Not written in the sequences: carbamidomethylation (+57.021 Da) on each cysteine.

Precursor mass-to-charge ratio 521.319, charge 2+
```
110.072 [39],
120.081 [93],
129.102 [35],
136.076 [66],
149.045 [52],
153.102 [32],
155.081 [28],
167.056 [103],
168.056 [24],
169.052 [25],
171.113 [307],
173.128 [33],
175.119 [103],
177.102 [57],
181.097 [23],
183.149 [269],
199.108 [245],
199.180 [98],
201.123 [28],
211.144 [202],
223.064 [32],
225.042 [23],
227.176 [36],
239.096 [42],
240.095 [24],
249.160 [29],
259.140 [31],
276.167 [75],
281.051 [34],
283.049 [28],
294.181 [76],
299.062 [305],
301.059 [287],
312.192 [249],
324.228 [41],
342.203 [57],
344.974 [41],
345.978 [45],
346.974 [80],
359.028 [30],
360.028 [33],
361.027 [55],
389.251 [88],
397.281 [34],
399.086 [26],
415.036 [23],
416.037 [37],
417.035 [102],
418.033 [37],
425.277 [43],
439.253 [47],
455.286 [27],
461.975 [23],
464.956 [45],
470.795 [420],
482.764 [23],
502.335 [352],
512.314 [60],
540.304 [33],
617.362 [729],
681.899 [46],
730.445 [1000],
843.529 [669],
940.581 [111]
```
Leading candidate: TPLLDLLTR
P(correct): 99%
Other possibilities: none found
Modifications: none
Bond coverage: 8 of 8
Protein's organism: Homo sapiens
Residues the ladder does not order: none
Peak labels: {"171.113": "a2+", "175.119": "y1+", "181.097": "b2-H2O+", "183.149": "internal PL-CO", "199.108": "b2+", "199.180": "internal LL-CO", "211.144": "internal PL", "227.176": "internal LL", "259.140": "y2-NH3+", "276.167": "y2+", "294.181": "b3-H2O+", "312.192": "b3+", "324.228": "internal PLL", "342.203": "internal LLD", "389.251": "y3+", "397.281": "a4+", "425.277": "b4+", "439.253": "internal PLLD", "455.286": "internal LLDL", "470.795": "y8++", "502.335": "y4+", "512.314": "precursor-H2O++", "540.304": "b5+", "617.362": "y5+", "730.445": "y6+", "843.529": "y7+", "940.581": "y8+"}

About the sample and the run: Sample organism: Homo sapiens. Spectra were acquired by HCD fragmentation.